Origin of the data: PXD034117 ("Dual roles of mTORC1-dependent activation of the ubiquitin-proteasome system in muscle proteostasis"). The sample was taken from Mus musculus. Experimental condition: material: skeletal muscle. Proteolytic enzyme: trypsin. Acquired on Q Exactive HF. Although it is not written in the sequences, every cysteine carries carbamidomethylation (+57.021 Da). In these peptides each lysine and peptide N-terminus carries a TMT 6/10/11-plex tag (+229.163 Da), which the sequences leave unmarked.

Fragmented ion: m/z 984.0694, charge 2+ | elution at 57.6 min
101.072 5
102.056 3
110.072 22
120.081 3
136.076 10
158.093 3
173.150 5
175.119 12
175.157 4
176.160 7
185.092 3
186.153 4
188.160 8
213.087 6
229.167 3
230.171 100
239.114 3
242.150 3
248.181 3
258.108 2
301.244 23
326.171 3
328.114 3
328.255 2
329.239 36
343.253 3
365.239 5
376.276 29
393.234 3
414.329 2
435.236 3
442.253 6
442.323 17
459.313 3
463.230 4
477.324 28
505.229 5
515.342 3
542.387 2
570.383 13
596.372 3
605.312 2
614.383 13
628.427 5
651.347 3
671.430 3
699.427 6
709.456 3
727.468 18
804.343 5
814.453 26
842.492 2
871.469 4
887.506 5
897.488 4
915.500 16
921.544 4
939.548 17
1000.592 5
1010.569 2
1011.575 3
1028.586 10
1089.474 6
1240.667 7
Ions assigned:
230.17 → whole tag
329.24 → b1+
376.28 → y1+
477.32 → y2+
814.45 → b5+
301.24 → a1+
110.07 → H immonium
727.47 → y4+
939.55 → y6+
442.32 → b2+
915.50 → b6+
614.38 → y3+
570.38 → b3+
1028.59 → b7+
1240.67 → b9+
699.43 → b4+
213.09 → int PD
887.51 → a6+
1000.59 → a7+
101.07 → Q immonium
897.49 → b6-H2O+
921.54 → y6-H2O+
463.23 → int PDLH
242.15 → int LQ
671.43 → a4+
596.37 → y3-H2O+
239.11 → int HT
1011.58 → b7-H2O+ isotope
326.17 → int LPD
102.06 → E immonium
185.09 → int PD-CO
709.46 → y4-H2O+
459.31 → y2-H2O+
842.49 → y5+
1010.57 → b7-H2O+
258.11 → int QE
542.39 → a3+
414.33 → a2+
Sequence: VLQEDTLPDLHTK
Posterior probability: 0.99
Runners-up: none
Chemical formula: C82[13C]8H149N19[15N]2O27
Precursor error: +5.2 ppm
From protein: Basigin (Bsg, P18572)
Residues: 177-189
Observed mass: 1966.124 Da